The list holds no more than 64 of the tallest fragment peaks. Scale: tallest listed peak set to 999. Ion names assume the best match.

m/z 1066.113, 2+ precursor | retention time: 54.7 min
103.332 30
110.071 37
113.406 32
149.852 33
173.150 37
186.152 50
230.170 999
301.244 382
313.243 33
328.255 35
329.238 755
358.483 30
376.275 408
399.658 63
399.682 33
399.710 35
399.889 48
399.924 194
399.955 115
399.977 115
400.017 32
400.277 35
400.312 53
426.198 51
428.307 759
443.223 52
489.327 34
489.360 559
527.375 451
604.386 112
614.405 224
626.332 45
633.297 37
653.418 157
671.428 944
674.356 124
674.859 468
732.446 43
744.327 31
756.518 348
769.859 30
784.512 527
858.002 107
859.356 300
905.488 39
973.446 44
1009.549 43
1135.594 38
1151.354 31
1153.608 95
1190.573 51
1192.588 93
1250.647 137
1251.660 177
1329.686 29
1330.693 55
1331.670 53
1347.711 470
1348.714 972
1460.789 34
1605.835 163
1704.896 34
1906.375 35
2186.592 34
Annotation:
  376.275 y1 +K[TMT6plex]
  489.360 y2 +L
  604.386 y3 +D
  732.446 y4 +Q
  1009.549 y6 +SW[Trp->Kynurenin]
  1153.608 y8 +SG
  1250.647 y9 +P
  1347.711 y10 +P
  674.356 y10^2
  1460.789 y11 +L
  329.238 b1 +[TMT6plex]-V
  428.307 b2 +V
  527.375 b3 +V
  614.405 b4 +S
  671.428 b5 +G
  784.512 b6 +L
  905.488 y5-NH3
  1135.594 y8-H2O
  1330.693 y10-NH3
  653.418 b5-H2O
  301.244 a1
  400.312 a2
  756.518 a6
  426.198 internal-PPSGS
  230.170 tag ion
  1251.660 y9 isotope
Leading candidate: [TMT6plex]-VVVSGLPPSGSW[Trp->Kynurenin]QDLK[TMT6plex], probability 90%
Modifications: a TMT 6/10/11-plex tag on the N-terminus, oxidation to kynurenine on W12 and a TMT 6/10/11-plex tag on K16
Monoisotopic mass: 2130.2091 Da
Explained intensity: 69%
Precursor neutral mass: 2130.211 Da
Order not fixed by the main ion series: S9-G10, S11-W12

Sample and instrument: Species sampled: Rattus norvegicus. Digestion protease: trypsin. Instrument used: Q Exactive. Fragmentation used: HCD.